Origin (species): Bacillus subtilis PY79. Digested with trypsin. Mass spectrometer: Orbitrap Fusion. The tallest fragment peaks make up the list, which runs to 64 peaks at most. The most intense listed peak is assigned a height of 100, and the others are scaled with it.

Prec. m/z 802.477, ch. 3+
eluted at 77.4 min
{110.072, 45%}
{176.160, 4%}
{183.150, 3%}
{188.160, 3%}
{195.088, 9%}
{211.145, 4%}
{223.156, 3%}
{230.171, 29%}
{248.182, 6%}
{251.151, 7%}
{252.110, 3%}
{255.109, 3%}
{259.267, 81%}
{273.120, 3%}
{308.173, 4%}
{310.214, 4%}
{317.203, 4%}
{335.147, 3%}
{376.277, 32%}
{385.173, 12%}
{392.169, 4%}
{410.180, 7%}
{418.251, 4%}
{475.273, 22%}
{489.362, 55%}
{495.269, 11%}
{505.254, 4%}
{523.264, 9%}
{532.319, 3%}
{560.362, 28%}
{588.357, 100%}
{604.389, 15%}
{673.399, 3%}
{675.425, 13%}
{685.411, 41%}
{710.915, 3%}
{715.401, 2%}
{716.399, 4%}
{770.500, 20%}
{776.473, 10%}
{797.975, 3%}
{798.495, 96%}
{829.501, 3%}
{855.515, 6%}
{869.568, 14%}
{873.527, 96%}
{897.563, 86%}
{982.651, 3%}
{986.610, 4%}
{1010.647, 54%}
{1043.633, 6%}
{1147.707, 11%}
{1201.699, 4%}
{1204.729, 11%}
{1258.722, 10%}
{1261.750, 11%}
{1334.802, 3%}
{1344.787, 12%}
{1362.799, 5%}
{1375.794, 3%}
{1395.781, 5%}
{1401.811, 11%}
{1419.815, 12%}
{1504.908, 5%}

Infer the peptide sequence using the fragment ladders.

Precursor: m/z 802.477; charge: 3+; neutral mass: 2404.409 Da.

Starting from water plus a proton (19.018), the y series reads from the C-terminus:
y1 376.277: +357.259 = K(+229.16)
y2 489.362: +113.085 = L/I
y3 604.389: +115.027 = D
y4 675.425: +71.036 = A
y5 776.473: +101.048 = T
y6 873.527: +97.054 = P
y7 986.610: +113.083 = L/I
y8 1043.633: +57.023 = G
y10 1201.699: +158.066 = a gap, perhaps A + S, or G + T
y11 1258.722: +57.023 = G
y12 1395.781: +137.059 = H
Subtracting the last y ion from MH+: 1009.64 = an unresolved gap

b ladder, starting at 1.007 for a proton, read from the N-terminus:
b1 317.203: +316.196 = S with the terminal +229.16
b2 418.251: +101.048 = T
b3 475.273: +57.022 = G
b4 588.357: +113.084 = L/I
b5 685.411: +97.054 = P
b6 798.495: +113.084 = L/I
b7 897.563: +99.068 = V
b8 1010.647: +113.084 = L/I
b9 1147.707: +137.060 = H
b10 1204.729: +57.022 = G
b11 1261.750: +57.021 = G
b12 1362.799: +101.049 = T
b13 1419.815: +57.016 = G

The peptide in the match is [TMT6plex]-STGLPLVLHGGTGIPTADIK[TMT6plex], at 2404.410 Da by calculation. Telling L from I takes more than these masses.

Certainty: firm, 99%
Ions assigned:
376.277	y1
489.362	y2
604.389	y3
675.425	y4
776.473	y5
873.527	y6
986.610	y7
1043.633	y8
1201.699	y10
1258.722	y11
1395.781	y12
317.203	b1
418.251	b2
475.273	b3
588.357	b4
685.411	b5
798.495	b6
897.563	b7
1010.647	b8
1147.707	b9
1204.729	b10
1261.750	b11
1362.799	b12
1419.815	b13
855.515	y6-H2O
1344.787	b12-H2O
1401.811	b13-H2O
560.362	a4
770.500	a6
869.568	a7
982.651	a8
1334.802	a12
183.150	internal-LP-CO
195.088	internal-HG
211.145	internal-LP
223.156	internal-LH-CO
251.151	internal-LH
252.110	internal-HGG
273.120	internal-GGTG
308.173	internal-LHG
310.214	internal-PLV
385.173	internal-PTAD
110.072	Imm-H
230.171	cleaved tag